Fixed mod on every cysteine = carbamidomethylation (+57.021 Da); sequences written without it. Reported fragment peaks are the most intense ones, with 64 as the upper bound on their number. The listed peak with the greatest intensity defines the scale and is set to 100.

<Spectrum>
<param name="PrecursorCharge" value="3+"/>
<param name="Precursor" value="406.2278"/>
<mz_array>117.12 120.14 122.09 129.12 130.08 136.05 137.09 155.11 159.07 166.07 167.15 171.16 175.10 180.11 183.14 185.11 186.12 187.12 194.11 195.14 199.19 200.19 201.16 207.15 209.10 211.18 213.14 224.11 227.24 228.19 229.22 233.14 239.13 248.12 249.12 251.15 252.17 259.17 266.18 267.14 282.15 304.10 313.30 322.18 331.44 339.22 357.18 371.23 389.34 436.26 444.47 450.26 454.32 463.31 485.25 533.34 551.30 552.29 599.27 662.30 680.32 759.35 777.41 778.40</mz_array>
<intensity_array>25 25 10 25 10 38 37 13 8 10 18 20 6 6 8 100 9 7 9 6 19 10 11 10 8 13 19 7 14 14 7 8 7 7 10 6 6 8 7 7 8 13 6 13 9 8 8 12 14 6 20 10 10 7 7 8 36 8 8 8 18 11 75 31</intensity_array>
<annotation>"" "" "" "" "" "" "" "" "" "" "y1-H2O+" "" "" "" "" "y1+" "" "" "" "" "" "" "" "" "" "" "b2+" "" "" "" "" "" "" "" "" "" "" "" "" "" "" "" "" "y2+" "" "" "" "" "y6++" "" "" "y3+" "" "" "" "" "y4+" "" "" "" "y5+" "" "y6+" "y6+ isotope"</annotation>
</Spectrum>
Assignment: IVVQPETQHR(+10)
How sure: 99%
Next best: none
Monoisotopic mass: 1215.6599 Da
Protein: Nuclear factor of activated T-cells 5 (NFAT5, O94916)
Residues: 284-293
Organism: Homo sapiens
Stretches of unproven order: I1-V2, V3-Q4

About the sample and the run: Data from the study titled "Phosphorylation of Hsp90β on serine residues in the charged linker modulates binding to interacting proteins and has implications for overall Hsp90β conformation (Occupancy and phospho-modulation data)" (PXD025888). The sample derives from Homo sapiens. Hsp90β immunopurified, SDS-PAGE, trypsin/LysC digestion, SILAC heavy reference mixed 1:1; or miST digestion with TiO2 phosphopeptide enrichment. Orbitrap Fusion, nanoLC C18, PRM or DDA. For these measurements the instrument was Orbitrap Fusion. The fragment scans are low resolution (about ±0.5 m/z).